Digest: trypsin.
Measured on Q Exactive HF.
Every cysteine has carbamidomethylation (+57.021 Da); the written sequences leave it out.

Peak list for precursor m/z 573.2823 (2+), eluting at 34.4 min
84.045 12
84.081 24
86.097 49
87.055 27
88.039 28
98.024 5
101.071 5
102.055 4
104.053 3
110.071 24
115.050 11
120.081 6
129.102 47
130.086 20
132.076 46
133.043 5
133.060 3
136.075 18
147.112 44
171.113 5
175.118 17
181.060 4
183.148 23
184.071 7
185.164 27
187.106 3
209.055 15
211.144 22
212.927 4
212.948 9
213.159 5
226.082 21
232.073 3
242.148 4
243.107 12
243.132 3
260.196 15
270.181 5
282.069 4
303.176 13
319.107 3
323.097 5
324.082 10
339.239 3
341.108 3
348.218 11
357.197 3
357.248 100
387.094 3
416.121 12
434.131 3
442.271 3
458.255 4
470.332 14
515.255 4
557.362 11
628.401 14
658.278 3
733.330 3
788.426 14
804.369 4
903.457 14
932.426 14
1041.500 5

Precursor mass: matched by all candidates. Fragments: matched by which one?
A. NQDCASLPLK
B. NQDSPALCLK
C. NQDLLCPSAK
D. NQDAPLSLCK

A, namely NQDCASLPLK.

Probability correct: 0.99
Ions assigned:
- Q-NH3 immonium, 84.045
- K-NH3 immonium, 84.081
- L/I immonium, 86.097
- a1, 87.055
- D immonium, 88.039
- Q immonium, 101.071
- y1-H2O, 129.102
- y1-NH3, 130.086
- C(cam) immonium, 133.043
- y1, 147.112
- int. LP-CO, 183.148
- int. LP, 211.144
- b2-NH3, 226.082
- int. CA, 232.073
- b2, 243.107
- y2, 260.196
- y5-H2O^2, 270.181
- int. CAS, 319.107
- y3-H2O, 339.239
- b3-NH3, 341.108
- y3, 357.248
- int. DCAS, 434.131
- y4, 470.332
- y5, 557.362
- y6, 628.401
- y7, 788.426
- y8, 903.457